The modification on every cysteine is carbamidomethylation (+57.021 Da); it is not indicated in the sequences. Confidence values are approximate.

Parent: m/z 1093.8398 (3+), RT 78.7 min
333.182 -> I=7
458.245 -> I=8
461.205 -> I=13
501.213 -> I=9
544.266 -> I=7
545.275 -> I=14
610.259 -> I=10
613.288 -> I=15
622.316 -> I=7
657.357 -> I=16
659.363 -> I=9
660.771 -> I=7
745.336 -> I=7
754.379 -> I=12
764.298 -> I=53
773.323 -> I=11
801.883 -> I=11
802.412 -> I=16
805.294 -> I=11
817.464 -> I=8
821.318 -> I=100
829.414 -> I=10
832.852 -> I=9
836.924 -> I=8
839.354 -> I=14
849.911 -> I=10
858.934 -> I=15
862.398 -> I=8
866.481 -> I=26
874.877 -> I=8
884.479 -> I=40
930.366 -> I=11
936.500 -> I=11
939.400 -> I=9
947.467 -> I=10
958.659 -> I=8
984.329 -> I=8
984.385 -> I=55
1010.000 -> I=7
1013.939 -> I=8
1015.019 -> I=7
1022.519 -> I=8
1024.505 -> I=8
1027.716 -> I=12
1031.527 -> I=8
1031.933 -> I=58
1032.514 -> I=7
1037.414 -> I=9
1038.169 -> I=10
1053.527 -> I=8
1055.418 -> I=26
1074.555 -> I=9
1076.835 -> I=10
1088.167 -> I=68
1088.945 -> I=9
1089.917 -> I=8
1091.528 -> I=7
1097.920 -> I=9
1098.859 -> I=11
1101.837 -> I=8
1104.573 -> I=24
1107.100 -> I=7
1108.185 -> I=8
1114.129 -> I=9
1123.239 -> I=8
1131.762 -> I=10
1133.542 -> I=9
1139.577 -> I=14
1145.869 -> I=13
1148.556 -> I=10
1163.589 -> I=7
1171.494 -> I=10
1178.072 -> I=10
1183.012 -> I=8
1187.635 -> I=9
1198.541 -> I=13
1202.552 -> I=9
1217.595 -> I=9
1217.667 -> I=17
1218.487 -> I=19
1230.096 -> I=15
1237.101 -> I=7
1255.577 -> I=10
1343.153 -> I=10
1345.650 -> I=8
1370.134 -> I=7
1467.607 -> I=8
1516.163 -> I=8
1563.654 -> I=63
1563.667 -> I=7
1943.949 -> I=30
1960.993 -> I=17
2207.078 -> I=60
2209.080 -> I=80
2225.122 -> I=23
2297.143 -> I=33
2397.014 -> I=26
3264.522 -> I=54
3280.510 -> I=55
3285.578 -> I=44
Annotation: 461.205 = y4; 764.298 = y7; 821.318 = y8; 984.385 = y9; 1055.418 = y10; 1218.487 = y11; 1563.654 = y14; 839.354 = y15++; 874.877 = y16++; 1031.933 = y19++; 544.266 = b7; 657.357 = b8; 884.479 = b10; 1104.573 = b12; 1217.667 = b13; 1960.993 = b20; 2225.122 = b22; 1037.414 = y10-H2O; 773.323 = y14-H2O++; 754.379 = b9-NH3; 866.481 = b10-H2O; 1943.949 = b20-NH3; 2207.078 = b22-H2O; 1088.167 = p-NH3+++
Ranking: {"GLGGATSINLGYIGEQANPFTYAYGGDMNGDR": "probable, 90%"}
Precursor error: +1.1 ppm | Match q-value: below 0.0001 | Measured neutral mass: 3278.498 Da | Order not fixed by the main ion series: G1-S7, N9-L10, G11-Y12, G14-Q16, P19-F20, G26-M28, N29-R32

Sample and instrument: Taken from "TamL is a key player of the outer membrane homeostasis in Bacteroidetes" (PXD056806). This sample is of Flavobacterium johnsoniae origin. Experimental condition: medium: CYE medium. Digestion of the proteins employed trypsin. Acquisition was done on timsTOF Pro.